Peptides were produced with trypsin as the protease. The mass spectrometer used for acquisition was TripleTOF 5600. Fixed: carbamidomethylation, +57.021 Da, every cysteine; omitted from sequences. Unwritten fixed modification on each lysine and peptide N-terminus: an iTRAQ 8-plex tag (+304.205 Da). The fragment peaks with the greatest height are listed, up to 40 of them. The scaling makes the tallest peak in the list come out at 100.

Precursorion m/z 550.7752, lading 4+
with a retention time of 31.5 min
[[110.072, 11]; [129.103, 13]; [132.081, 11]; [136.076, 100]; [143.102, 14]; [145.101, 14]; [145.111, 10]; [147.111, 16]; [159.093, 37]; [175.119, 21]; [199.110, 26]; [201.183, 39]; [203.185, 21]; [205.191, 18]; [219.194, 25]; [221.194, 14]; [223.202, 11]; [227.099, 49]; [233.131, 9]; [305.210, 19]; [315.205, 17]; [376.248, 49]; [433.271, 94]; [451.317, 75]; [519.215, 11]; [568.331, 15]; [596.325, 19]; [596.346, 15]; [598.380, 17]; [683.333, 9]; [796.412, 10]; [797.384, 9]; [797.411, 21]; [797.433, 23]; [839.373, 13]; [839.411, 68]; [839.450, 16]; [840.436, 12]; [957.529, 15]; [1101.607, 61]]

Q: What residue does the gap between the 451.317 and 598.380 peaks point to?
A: The match is phenylalanine (F): gap 147.063, residue mass 147.068.

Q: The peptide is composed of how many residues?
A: Peptide length = 13 residues.

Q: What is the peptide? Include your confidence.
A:
1. AGYQDMPEYENFK (confidence 99%)

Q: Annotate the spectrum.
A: y1 451.317, y2 598.380, b1 376.248, b2 433.271, b3 596.325, b5 839.411, a3 568.331, internal PE 227.099, immonium Y 136.076, cleaved tag 305.210

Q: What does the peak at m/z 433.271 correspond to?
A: The peak at m/z 433.271 comes from b2, that is, the first 2 residues (AG), charge 1+.